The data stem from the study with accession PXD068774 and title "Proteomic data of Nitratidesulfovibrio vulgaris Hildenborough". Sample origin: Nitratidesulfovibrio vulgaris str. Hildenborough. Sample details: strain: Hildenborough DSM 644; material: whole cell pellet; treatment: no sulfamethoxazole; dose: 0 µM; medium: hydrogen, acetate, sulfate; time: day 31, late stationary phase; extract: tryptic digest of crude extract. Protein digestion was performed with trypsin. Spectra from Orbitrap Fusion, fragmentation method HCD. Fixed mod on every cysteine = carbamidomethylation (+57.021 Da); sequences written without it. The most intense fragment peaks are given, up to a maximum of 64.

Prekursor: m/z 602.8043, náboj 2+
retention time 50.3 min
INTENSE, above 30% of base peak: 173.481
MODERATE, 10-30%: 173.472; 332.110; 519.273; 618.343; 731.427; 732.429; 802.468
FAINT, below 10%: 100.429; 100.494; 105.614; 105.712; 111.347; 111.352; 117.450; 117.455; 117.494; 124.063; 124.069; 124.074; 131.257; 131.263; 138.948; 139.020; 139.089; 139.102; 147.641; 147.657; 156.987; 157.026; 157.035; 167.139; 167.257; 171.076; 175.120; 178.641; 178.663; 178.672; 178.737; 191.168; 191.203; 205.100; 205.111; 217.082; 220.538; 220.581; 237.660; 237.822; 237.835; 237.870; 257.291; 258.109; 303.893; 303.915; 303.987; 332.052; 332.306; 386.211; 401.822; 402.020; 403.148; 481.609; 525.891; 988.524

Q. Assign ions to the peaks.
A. 175.120: y1 +R, 519.273: y4 +ACL, 618.343: y5 +V, 731.427: y6 +L, 802.468: y7 +A, 988.524: y9 +DA, 217.082: b2 +TD, 332.110: b3 +D, 403.148: b4 +A, 258.109: int(DAA)

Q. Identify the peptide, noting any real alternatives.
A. TDDAALVACLR
Conf.: very high, 99%
Not ruled out: none close

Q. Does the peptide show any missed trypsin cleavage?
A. No site was missed.

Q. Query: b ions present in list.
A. b2, b3 and b4.

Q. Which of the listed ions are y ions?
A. y1, y4, y5, y6, y7 and y9.